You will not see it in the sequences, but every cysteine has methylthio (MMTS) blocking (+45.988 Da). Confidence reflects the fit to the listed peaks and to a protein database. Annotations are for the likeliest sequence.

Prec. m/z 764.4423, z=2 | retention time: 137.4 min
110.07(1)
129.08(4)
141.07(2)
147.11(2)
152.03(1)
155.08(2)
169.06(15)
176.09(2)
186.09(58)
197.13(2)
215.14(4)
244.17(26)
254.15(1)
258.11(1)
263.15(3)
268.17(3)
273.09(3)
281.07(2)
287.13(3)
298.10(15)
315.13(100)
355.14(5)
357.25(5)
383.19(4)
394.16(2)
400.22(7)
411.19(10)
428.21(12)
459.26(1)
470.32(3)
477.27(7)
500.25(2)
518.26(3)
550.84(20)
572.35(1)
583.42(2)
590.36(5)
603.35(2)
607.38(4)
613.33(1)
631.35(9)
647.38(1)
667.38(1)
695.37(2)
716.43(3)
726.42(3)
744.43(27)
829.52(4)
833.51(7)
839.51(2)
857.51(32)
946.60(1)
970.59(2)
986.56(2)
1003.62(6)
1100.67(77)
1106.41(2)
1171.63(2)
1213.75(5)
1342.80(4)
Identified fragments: 147.11 [y1 +K]; 244.17 [y2 +P]; 357.25 [y3 +I]; 583.42 [y5 +LL]; 833.51 [y7 +SY]; 946.60 [y8 +I]; 1003.62 [y9 +G]; 1100.67 [y10 +P]; 550.84 [y10++]; 1213.75 [y11 +L]; 607.38 [y11++]; 1342.80 [y12 +E]; 186.09 [b2 +GQ]; 315.13 [b3 +E]; 428.21 [b4 +L]; 695.37 [b7 +PGI]; 1171.63 [b11]; 169.06 [b2-NH3]; 298.10 [b3-NH3]; 411.19 [b4-NH3]; 287.13 [a3]; 400.22 [a4]; 667.38 [a7]; 155.08 [internal PG]; 258.11 [internal QE]; 268.17 [internal LPG]; 477.27 [internal ISYL]; 518.26 [internal PGISY]; 631.35 [internal PGISYL]
ID: GQELPGISYLLIPK
Reliability: secure
PTMs: none
Elemental formula: C72H118N16O20
Theoretical neutral mass: 1526.8708 Da
Error: -0.5 ppm
Bonds covered: 10 of 13
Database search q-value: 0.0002
Protein: DUF4794 domain-containing protein (HPBE_LOCUS426, A0A183F2Q1)
Position in protein: 327-340
Organism: Heligmosomoides polygyrus
Measured neutral mass: 1526.870 Da

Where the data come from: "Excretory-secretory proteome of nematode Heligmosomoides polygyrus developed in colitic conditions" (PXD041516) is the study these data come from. In terms of species, the sample is from Heligmosomoides polygyrus bakeri. Sample conditions: material: excretory-secretory products; time: L4 stage (6 days post infection). Digest: trypsin. Instrument of acquisition: LTQ Orbitrap Elite.